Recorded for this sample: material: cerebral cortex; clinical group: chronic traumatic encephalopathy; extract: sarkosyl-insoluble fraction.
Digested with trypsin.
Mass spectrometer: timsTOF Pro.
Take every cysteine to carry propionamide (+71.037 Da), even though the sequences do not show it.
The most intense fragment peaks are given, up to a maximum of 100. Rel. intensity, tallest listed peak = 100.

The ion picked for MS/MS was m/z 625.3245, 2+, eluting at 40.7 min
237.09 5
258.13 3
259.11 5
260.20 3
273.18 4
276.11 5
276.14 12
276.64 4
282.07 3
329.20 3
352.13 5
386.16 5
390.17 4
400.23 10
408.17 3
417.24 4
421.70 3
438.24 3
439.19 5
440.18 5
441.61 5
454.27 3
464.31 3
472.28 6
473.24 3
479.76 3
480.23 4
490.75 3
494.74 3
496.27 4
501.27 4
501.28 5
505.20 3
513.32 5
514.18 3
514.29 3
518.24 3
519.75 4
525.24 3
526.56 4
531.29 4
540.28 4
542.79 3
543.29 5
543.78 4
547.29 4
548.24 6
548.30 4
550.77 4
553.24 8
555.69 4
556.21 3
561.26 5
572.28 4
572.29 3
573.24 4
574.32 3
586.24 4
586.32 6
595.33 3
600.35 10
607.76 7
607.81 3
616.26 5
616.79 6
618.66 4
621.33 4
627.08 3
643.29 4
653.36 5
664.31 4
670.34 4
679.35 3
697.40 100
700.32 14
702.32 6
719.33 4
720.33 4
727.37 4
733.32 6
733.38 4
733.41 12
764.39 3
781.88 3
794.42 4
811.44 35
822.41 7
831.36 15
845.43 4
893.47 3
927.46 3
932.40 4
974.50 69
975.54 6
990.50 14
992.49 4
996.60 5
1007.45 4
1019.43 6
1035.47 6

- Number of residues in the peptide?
  Length: 10 residues.

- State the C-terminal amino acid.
  Arginine [R].

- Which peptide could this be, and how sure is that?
  FQYNPSLQPR
Conf.: high
Close rivals: nothing close

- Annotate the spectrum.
  - b(2)-18, 258.13
- b(2), 276.14
- y(3), 400.23
- b(3), 439.19
- y(4), 513.32
- a(4), 525.24
- y(9)-18^2, 542.79
- b(4), 553.24
- y(5), 600.35
- y(6), 697.40
- y(7)-17, 794.42
- y(7), 811.44
- y(8), 974.50

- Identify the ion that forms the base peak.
  The peak at m/z 697.40 is the ion y(6), which here means the last 6 residues (PSLQPR), charge 1+.

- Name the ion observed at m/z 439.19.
  The ion observed at m/z 439.19 is b(3). It represents the first 3 residues (FQY), charge 1+.

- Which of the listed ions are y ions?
  y3, y4, y5, y6, y7 and y8.

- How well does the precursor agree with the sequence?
  The m/z calculates to 625.3198, so the error is +7.5 ppm.